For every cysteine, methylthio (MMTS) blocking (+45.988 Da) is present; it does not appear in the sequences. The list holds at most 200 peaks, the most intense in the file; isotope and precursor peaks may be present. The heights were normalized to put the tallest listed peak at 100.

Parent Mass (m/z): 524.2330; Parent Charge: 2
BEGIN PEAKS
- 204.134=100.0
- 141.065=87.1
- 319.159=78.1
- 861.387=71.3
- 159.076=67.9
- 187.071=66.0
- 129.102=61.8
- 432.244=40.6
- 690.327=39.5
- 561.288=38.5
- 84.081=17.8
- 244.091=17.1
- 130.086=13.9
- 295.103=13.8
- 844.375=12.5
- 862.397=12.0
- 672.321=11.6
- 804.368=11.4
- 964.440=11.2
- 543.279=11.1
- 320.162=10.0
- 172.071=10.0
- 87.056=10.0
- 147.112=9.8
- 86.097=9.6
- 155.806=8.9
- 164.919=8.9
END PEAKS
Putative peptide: ADGNEELDGK
Confidence in the match: very strong, 99%
Elemental formula: C41H66N12O20; Calculated monoisotopic mass: 1046.4516 Da; Bond coverage: 8 of 9; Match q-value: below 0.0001; Taxon: Saccharomyces cerevisiae; Order not fixed by the main ion series: A1-D2
Identified fragments: 84.081 imm K-NH3, 86.097 imm L/I, 87.056 imm N, 129.102 y1-H2O, 130.086 y1-NH3, 147.112 y1, 159.076 a2, 172.071 int GN, 187.071 b2, 204.134 y2, 244.091 b3, 319.159 y3, 320.162 y3 13C, 432.244 y4, 543.279 y5-H2O, 561.288 y5, 672.321 y6-H2O, 690.327 y6, 804.368 y7, 844.375 y8-NH3, 861.387 y8, 862.397 y8 13C

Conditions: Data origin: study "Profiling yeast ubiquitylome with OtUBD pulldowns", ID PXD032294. In terms of species, the sample is from Saccharomyces cerevisiae. The sample: material: whole cell lysate, affinity pulldown eluate; medium: YPD; time: mid-exponential phase. Peptides were produced with trypsin as the protease. Tandem mass spectra were obtained on Q Exactive.